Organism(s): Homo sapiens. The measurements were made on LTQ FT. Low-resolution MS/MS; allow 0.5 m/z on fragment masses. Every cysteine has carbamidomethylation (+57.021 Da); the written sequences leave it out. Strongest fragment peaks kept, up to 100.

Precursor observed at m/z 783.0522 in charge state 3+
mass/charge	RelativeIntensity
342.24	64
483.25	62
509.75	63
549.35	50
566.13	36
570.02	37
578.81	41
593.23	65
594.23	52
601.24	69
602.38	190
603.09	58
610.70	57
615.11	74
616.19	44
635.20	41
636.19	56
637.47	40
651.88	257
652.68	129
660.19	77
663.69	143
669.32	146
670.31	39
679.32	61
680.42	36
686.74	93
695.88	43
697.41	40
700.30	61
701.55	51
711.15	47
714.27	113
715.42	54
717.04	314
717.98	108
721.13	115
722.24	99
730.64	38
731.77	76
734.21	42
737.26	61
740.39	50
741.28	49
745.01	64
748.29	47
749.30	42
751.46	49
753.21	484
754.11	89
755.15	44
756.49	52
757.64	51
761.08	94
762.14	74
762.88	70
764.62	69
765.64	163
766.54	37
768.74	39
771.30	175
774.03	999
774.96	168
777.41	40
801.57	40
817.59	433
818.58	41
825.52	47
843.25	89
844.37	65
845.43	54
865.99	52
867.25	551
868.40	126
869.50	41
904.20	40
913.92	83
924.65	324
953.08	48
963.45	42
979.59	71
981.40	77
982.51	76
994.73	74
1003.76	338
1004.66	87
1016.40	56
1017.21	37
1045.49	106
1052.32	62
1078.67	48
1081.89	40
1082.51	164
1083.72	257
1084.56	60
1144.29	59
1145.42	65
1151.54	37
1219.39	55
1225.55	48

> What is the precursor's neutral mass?
2346.135 Da = 3 × (m/z − 1.00728).

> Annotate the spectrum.
714.27 is y6, 843.25 is y7, 1045.49 is y9, 1082.51 is y20++, 602.38 is b12++, 651.88 is b13++, 753.21 is b15++, 817.59 is b16++, 867.25 is b17++, 924.65 is b18++, 1003.76 is b20++, 1083.72 is b21++, 715.42 is y6 iso1

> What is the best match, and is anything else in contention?
LAGKPTHVNVSVVMAEVDGTCY
Confidence: 0.99

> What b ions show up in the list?
b12, b13, b15, b16, b17, b18, b20 and b21.

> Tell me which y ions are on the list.
y6, y7, y9 and y20.